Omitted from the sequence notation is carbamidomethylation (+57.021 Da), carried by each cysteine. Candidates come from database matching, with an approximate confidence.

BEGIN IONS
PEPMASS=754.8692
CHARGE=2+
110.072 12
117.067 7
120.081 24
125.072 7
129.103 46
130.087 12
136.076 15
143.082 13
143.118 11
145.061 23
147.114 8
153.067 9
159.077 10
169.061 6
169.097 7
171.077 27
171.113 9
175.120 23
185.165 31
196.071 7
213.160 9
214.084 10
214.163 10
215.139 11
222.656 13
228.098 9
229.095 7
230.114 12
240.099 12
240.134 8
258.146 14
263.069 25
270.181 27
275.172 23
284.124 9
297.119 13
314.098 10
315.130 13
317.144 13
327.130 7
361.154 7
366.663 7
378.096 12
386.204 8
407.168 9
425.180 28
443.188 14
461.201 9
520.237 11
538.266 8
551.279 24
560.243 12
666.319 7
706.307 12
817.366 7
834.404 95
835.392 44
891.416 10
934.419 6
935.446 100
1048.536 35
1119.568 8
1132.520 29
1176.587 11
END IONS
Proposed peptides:
1. GSSTGAITPADFEQK, probability 90%
Modified residues: none; Chemical formula: C64H101N17O25; Theoretical neutral mass: 1507.7155 Da; Precursor mass error: +5.6 ppm; Explained intensity: 52%; Backbone bonds with an ion: 10 of 14; From protein: methylcrotonoyl-CoA carboxylase (SMACR_05026, A0A8S9A7U3); Position in protein: 354-368; Protein's organism: Sordaria macrospora; Measured neutral mass: 1507.724 Da; Stretches of unproven order: G1-S2, S3-T4, P9-A10, F12-E13
Peak assignments:
- a2+, 117.067
- immonium F, 120.081
- y1-H2O+, 129.103
- y1-NH3+, 130.087
- b2+, 145.061
- y1+, 147.114
- internal TG, 159.077
- internal PA, 169.097
- b3-H2O+, 214.084
- internal IT, 215.139
- internal TGA, 230.114
- y2-NH3+, 258.146
- y2+, 275.172
- internal PAD, 284.124
- b4-H2O+, 315.130
- internal STGA, 317.144
- y3-H2O+, 386.204
- b6-H2O+, 443.188
- b6+, 461.201
- y4+, 551.279
- y5+, 666.319
- y7-NH3+, 817.366
- y7+, 834.404
- y8+, 935.446
- y9+, 1048.536
- y10+, 1119.568
- y11+, 1176.587

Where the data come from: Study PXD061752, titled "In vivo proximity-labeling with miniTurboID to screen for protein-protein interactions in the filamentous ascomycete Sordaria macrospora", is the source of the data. The sample was sourced from Sordaria macrospora. Conditions of this sample: material: mycelium, biotin affinity-enriched proteins; medium: Biomalt maize medium. Cleaved with trypsin. Instrument of acquisition: Q Exactive HF. These are deconvoluted peaks, so an ion of higher charge, the precursor included, can appear at its 1+ m/z.